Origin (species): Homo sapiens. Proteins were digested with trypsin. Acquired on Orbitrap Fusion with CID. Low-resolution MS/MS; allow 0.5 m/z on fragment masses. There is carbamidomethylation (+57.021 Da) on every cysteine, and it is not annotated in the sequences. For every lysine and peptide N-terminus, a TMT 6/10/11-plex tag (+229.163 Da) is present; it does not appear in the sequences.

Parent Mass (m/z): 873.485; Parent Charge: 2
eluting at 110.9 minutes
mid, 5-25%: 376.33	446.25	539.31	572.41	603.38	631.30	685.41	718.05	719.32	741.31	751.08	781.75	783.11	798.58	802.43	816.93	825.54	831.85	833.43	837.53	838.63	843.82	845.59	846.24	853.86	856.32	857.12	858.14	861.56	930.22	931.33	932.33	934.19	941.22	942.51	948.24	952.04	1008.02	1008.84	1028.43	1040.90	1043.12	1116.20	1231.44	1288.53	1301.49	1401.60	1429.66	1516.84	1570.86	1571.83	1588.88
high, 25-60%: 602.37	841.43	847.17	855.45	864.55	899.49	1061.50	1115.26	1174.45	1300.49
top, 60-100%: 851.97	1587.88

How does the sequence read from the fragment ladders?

Precursor: m/z 873.485; charge: 2+; neutral mass: 1744.955 Da.

y ions in order from the C-terminus, measured from water plus a proton (19.018):
y? 572.41: +553.39 = an open gap
y? 685.41: +113.00 = L/I
y? 798.58: +113.17 = L/I
y? 899.49: +100.91 = T
y? 1028.43: +128.94 = E
y? 1300.49: +272.06 = an open gap
y? 1429.66: +129.17 = E
From: last y ion; to: whole peptide (MH+); difference: 316.30 = S with the terminal +229.16

The b series goes from the N-terminus, and its starting value is a proton (1.007):
b2 446.25: +445.24 = maybe D + T, or E + S, after taking off the terminal +229.16; order not shown
b4 631.30: +185.05 = maybe A + N, or G + Q; order not shown
b6 847.17: +215.87 = maybe D + T, or E + S; order not shown
b7 948.24: +101.07 = T
b8 1061.50: +113.26 = L/I
b9 1174.45: +112.95 = L/I
b10 1231.44: +56.99 = G
b11 1288.53: +57.09 = G
b12 1401.60: +113.07 = L/I
b14 1571.83: +170.23 = maybe A + V, or G + L/I; order not shown
Whole peptide (MH+, less water) minus the last b ion: 156.12 = R

Between the cleavages of b 631.30 and y 1028.43, by the precursor mass: 87.24 = S

That gives SE<185.05>SETLLGGL<170.23>R; these steps do not settle the rest. Each L may be isoleucine.

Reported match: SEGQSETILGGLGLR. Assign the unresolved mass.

185.05 = GQ (calculated 185.080)
170.23 = GL (calculated 170.106)
Calculated mass 1744.952 Da; observed 1744.955 Da.

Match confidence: 0.99
Fragment matches: y6 572.41, y7 685.41, y8 798.58, y9 899.49, y10 1028.43, y13 1300.49, y14 1429.66, b2 446.25, b4 631.30, b6 847.17, b7 948.24, b8 1061.50, b9 1174.45, b10 1231.44, b11 1288.53, b12 1401.60, b14 1571.83, prec-H2O++ 864.55, y13 isotope 1301.49